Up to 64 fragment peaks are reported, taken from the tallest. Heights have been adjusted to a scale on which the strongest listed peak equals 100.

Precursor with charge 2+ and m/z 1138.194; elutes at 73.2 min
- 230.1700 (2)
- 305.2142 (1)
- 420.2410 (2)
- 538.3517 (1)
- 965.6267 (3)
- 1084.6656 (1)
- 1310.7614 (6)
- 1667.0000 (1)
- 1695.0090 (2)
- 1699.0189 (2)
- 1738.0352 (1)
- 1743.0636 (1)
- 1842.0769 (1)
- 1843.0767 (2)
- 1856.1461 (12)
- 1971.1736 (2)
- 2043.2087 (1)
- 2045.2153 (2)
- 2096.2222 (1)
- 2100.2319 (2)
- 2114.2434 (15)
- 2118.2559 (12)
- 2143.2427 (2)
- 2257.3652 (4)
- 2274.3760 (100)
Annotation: 305.2142 (tag ion), 420.2410 (b1), 538.3517 (y2), 965.6267 (b3), 1310.7614 (y9), 1667.0000 (b9), 1738.0352 (b10), 1743.0636 (y10), 1856.1461 (y11)
What it could be:
#1 [TMTpro]-DLK[TMTpro]PENLLLASK[TMTpro] with a sodium ion in place of a proton (+21.982 Da); the site is not settled - 40%
#2 something unlisted - 60%
Precursor neutral mass: 2274.373 Da

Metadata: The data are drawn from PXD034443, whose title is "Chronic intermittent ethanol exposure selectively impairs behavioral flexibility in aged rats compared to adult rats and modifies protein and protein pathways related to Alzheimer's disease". The sample was obtained from Rattus norvegicus. The sample: material: hippocampus; time: aged (70 weeks old at start); tmt mix: ethanol gavage and water gavage rats; fraction: 13. Enzyme used for proteolysis: trypsin. The experiment used Q Exactive HF as its mass spectrometer.